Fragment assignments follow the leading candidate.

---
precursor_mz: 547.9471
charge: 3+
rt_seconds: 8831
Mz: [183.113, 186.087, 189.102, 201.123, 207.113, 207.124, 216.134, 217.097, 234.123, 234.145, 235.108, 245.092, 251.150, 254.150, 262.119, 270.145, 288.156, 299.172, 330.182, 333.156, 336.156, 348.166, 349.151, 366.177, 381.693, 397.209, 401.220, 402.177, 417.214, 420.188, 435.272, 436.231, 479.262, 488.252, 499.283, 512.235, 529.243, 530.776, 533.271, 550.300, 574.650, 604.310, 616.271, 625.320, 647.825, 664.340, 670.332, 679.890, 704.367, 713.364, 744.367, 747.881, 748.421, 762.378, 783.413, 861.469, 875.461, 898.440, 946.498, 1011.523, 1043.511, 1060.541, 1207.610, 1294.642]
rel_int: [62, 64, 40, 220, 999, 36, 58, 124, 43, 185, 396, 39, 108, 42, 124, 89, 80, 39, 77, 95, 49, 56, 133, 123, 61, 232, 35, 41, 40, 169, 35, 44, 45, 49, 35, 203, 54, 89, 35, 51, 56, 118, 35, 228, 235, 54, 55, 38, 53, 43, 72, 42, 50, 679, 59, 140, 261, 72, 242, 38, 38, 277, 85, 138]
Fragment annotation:
234.145 → y2
397.209 → y3
512.235 → y4
625.320 → y5
762.378 → y6
381.693 → y6^2+
875.461 → y7
946.498 → y8
1060.541 → y9
530.776 → y9^2+
1207.610 → y10
604.310 → y10^2+
1294.642 → y11
647.825 → y11^2+
704.367 → y12^2+
747.881 → y13^2+
235.108 → b2
216.134 → y2-H2O
744.367 → y6-H2O
1043.511 → y9-NH3
217.097 → b2-H2O
330.182 → b3-H2O
417.214 → b4-H2O
207.113 → a2
183.113 → int(SL-H2O)
186.087 → int(NA)
201.123 → int(SL)
234.123 → int(FN-CO)
251.150 → int(IH)
262.119 → int(FN)
270.145 → int(SLS-H2O)
288.156 → int(SLS)
299.172 → int(NAI)
333.156 → int(FNA)
349.151 → int(SFN)
366.177 → int(HLD)
420.188 → int(SFNA)
435.272 → int(AIHL)
436.231 → int(NAIH)
479.262 → int(IHLD)
529.243 → int(HLDY)
Assignment: FSLSFNAIHLDYSK
Confidence: near certain, 99%
Modifications: none
Calculated mass: 1640.8199 Da
Mass error: -0.2 ppm
Share of listed intensity explained: 85%
Cleavages seen: 12 of 13
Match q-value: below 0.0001
Order not shown by the fragments: S13-K14

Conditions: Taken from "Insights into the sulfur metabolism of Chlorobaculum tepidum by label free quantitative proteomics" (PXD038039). In terms of species, the sample is from Chlorobaculum tepidum TLS. Recorded for this sample: material: whole cell lysate; time: 20 hours post incubation. The proteins had been digested by trypsin. Frag. method: HCD.